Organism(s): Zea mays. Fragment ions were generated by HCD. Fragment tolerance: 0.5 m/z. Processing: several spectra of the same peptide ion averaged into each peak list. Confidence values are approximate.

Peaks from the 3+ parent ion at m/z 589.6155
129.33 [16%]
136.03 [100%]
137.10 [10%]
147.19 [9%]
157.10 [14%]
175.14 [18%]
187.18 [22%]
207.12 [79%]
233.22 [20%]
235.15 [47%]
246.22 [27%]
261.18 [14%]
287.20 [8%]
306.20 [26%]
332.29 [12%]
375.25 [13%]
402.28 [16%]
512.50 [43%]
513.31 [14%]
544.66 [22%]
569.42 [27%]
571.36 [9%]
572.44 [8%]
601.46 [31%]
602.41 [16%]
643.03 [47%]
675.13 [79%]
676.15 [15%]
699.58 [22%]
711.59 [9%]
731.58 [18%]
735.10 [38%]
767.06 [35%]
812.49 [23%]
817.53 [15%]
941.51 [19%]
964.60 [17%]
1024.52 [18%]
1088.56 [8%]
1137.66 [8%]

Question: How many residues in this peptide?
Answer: Number of residues: 14.

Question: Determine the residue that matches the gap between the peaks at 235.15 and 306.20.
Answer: The spacing comes out at 71.05. That corresponds to alanine (A), residue mass 71.04.

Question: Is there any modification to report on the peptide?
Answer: Yes, modified as follows: oxidation on M7.

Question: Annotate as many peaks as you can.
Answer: y1 at 175.14, y2 at 246.22, y3 at 375.25, y4 at 512.50, y6 at 812.49, y7 at 941.51, y8 at 1088.56, y8^2+ at 544.66, y9^2+ at 601.46, y10^2+ at 675.13, y11^2+ at 731.58, y12^2+ at 767.06, b2 at 235.15, b3 at 306.20, y1-18 at 157.10, a2 at 207.12, immonium Y at 136.03, y4 isotope at 513.31

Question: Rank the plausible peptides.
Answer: AYALFLM(+15.99)EHYHEAR 0.99

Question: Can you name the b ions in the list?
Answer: b2 and b3.

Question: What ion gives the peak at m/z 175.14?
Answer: The peak at m/z 175.14 is y1: the last residue (R), charge 1+.

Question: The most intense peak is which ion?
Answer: m/z 136.03 represents immonium Y, namely the immonium ion of tyrosine.

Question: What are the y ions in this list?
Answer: y1, y2, y3, y4, y6, y7, y8, y9, y10, y11 and y12.